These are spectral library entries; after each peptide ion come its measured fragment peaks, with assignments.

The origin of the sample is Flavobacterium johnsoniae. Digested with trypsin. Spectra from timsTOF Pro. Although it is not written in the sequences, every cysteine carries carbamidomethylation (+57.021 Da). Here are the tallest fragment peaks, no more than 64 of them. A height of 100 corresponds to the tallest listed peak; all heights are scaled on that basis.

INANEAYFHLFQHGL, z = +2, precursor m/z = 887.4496
326.182 3.1 = y3
375.204 2.2
380.166 1.0
411.182 1.3
437.215 1.6 = y4-17
454.242 2.4 = y4
596.271 2.0 = b6-17
601.308 5.2 = y5
613.296 1.3 = b6
615.288 1.0
714.420 1.7
723.906 1.5
773.882 5.4 = y13^2
779.889 2.3
786.875 1.2
794.895 1.1
822.394 2.3 = y14-17^2
827.367 1.1
851.456 1.6 = y7
852.450 3.2
864.443 1.5
869.945 1.1
879.426 9.1
977.236 1.3
998.513 2.1 = y8
1161.576 1.0 = y9
1173.544 2.8
1585.754 4.4 = b13
1642.777 6.4 = b14
1660.780 4.7 = y14
1671.781 1.1
1773.871 100.0 = precursor
1775.880 3.1
How sure: highly likely, 90%

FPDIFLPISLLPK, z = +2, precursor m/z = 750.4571
244.166 6.5 = y2
280.171 1.6
298.177 1.2 = internal PIS
326.172 9.8 = internal PDI
357.249 3.8 = y3
360.156 14.2 = b3
376.187 2.0 = internal DIF
386.186 1.0
411.267 2.1
428.222 1.2
445.245 11.8 = a4
473.242 26.2 = b4
496.351 2.6
506.370 1.5
506.780 1.9
516.292 1.4
524.345 5.0 = internal PISLL
548.264 1.1
557.361 1.9 = y5
558.339 4.1
574.304 1.6
586.326 9.3 = internal PDIFL
592.315 5.7 = a5
603.299 2.2
609.414 1.2
620.309 11.5 = b5
621.359 3.3
624.347 1.2
632.846 1.3
637.434 1.9
653.405 1.5
670.444 3.5 = y6
671.414 1.0
685.379 1.0
689.370 2.0
705.400 7.2 = a6
715.407 1.3
733.392 15.1 = b6
767.505 44.4 = y7
769.507 2.5
785.508 5.1
880.589 13.0 = y8
899.522 1.4
945.528 1.5
996.579 1.4
1000.590 1.2
1013.525 1.3
1027.658 21.6 = y9
1029.661 1.7
1031.565 1.9
1109.656 1.3
1116.613 1.9
1126.623 1.5
1140.750 3.1 = y10
1144.634 1.0
1238.772 1.3
1255.759 4.9 = y11
1258.739 2.0
1270.667 1.9
1352.818 25.0 = y12
1481.886 3.2
1499.889 100.0 = precursor
1509.456 1.0
3015.235 4.0
How sure: highly likely, 90%

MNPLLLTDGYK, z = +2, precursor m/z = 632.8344
194.192 1.6
246.089 2.4 = b2
325.206 2.2
326.118 3.2 = b3-17
327.128 1.3
367.199 3.5 = y3
391.167 1.3
409.315 2.8
439.202 1.0 = b4-17
456.244 2.9
482.229 3.6 = y4
486.190 1.1
494.378 1.5
520.347 1.8
538.362 1.4 = internal PLLLT
540.359 1.4
551.350 1.3
552.269 4.0
564.357 1.1
566.277 1.2
570.308 1.2
583.273 18.4 = y5
645.327 1.6
653.397 4.3
664.878 1.1
696.359 32.8 = y6
748.411 1.4
783.292 1.8
809.439 43.2 = y7
873.475 1.1
879.417 3.1
905.523 1.4
922.520 17.5 = y8
953.522 1.5
968.489 1.1
1001.581 5.0 = y9-18
1019.579 100.0 = y9
1020.153 1.0
1021.584 2.2
1076.675 1.8
1099.539 8.2
1133.622 8.2 = y10
1249.656 3.3
How sure: almost certain, 99%

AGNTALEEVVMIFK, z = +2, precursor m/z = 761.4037
243.108 9.7 = b3
277.170 7.5
288.401 10.1
294.180 31.0 = y2
299.139 14.1
316.147 7.8
326.146 18.8 = b4-18
328.172 14.0
339.201 13.3
344.156 25.9 = b4
352.164 14.3
370.173 26.0
387.206 10.7
397.183 19.2 = b5-18
398.168 72.2 = b5-17
407.270 12.7 = y3
415.191 21.7 = b5
439.238 8.5
483.259 23.6
508.217 8.8
510.275 11.9 = b6-18
511.252 37.3 = b6-17
513.243 7.5
528.268 45.3 = b6
538.301 34.9 = y4
542.226 9.4
551.362 9.6
595.270 7.7
613.342 11.1
622.330 14.9
637.384 24.8 = y5
639.375 9.3
640.299 12.3 = b7-17
657.316 7.4 = b7
658.365 13.3
673.353 9.1
689.868 17.7
700.442 7.5
701.360 7.9
715.339 7.4
722.382 9.3
736.446 27.1 = y6
752.367 8.0
754.349 8.5
769.360 16.7
772.391 10.8
786.361 19.8 = b8
815.534 19.9
857.482 11.6
865.485 62.0 = y7
867.423 13.3 = b9-18
868.535 7.3
885.448 23.0 = b9
978.440 17.5
984.502 10.3 = b10
994.532 100.0 = y8
1107.615 24.7 = y9
1108.620 67.5
1110.623 16.2
1115.548 13.9 = b11
1178.650 65.0 = y10
1279.697 26.6 = y11
1504.802 75.5
1522.792 54.3
How sure: almost certain, 99%